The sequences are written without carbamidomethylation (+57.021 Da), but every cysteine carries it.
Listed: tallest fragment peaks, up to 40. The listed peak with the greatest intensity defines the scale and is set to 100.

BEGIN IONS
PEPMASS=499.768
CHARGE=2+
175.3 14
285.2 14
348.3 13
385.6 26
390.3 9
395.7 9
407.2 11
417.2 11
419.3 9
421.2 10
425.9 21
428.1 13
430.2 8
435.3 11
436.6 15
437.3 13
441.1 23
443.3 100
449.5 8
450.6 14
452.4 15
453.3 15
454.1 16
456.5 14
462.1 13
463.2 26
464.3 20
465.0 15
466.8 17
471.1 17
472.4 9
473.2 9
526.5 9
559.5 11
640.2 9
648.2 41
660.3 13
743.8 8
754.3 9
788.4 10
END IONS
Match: LPQDELQR (98%)
Matched intensity: 26%
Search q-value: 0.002
Protein's organism: Saccharomyces cerevisiae
Residues the ladder does not order: E5-R8
Fragment ions:
y7++	443.3
b4	454.1
y2-H2O	285.2
y5	660.3
b4-NH3	437.3
y6	788.4

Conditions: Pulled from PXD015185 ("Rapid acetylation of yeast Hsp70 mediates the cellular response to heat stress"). organism=Saccharomyces cerevisiae. Digestion protease: trypsin. Fragment m/z values are accurate only to about 0.5.